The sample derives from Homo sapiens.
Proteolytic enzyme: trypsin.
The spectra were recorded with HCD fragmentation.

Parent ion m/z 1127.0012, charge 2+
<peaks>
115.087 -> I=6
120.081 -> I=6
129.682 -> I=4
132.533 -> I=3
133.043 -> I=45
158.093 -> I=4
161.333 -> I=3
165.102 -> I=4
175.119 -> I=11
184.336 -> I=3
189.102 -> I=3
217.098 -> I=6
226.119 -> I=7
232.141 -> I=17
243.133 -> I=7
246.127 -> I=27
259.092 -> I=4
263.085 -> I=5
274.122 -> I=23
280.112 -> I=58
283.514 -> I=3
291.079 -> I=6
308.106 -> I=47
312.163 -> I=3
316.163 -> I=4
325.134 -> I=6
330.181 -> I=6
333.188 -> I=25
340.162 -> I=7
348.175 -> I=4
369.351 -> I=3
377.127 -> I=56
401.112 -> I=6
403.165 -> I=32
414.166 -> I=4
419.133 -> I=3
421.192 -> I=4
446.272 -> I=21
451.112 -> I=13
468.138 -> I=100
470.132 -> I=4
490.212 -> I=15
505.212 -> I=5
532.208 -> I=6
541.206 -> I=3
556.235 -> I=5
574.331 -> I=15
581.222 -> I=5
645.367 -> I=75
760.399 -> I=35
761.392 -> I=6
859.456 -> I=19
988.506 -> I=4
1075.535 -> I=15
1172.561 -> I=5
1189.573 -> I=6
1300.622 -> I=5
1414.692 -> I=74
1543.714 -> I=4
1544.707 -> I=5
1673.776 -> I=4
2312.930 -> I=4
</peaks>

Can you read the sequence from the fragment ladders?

Charge 2+ and m/z 1127.0012 put the neutral mass of the precursor at 2251.988 Da.

y series, read from the C-terminus, beginning at water plus a proton (19.018):
y1 175.119: +156.101 = R
y2 232.141: +57.022 = G
y3 333.188: +101.047 = T
y4 446.272: +113.084 = L/I
y5 574.331: +128.059 = Q
y6 645.367: +71.036 = A
y7 760.399: +115.032 = D
y8 859.456: +99.057 = V
y9 988.506: +129.050 = E
y10 1075.535: +87.029 = S
y11 1189.573: +114.038 = N
y13 1414.692: +225.119 = possibly P + Q
End of the y ladder to MH+: 838.30 = an open gap

b-ion ladder, read starting at the N-terminus, from a single proton (1.007):
b2 308.106: +307.099 = possibly C(+57.02) + F
b3 468.138: +160.032 = C(+57.02)
b4 581.222: +113.084 = L/I

Joining the ladders at b 581.222 and y 1414.692: 258.09 = perhaps E + E

Result: [307.099]C(+57.02)L[258.09][225.119]NSEVDAQLTGR, incomplete where a mass is shown. Each L may be isoleucine.

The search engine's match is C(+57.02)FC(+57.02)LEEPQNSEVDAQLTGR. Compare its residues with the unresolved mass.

The gap of 307.099 is C(+57.02)F, calculated 307.099.
The gap of 258.09 is EE, calculated 258.085.
The gap of 225.119 is PQ, calculated 225.111.
Total: 2251.984 Da calculated, 2251.988 Da from the precursor.

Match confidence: 0.99
Labelled peaks: 120.081 Imm-F, 133.043 a1, 158.093 y1-17, 175.119 y1, 226.119 internal PQ, 232.141 y2, 243.133 internal LE, 246.127 internal C(+57.02)L-28, 259.092 internal EE, 274.122 internal C(+57.02)L, 280.112 a2, 308.106 b2, 316.163 y3-17, 333.188 y3, 340.162 internal PQN, 403.165 internal C(+57.02)LE, 421.192 internal FC(+57.02)L, 446.272 y4, 468.138 b3, 532.208 internal C(+57.02)LEE, 556.235 internal PQNSE, 574.331 y5, 581.222 b4, 645.367 y6, 760.399 y7, 859.456 y8, 988.506 y9, 1075.535 y10, 1172.561 y11-17, 1189.573 y11, 1300.622 y12-17, 1414.692 y13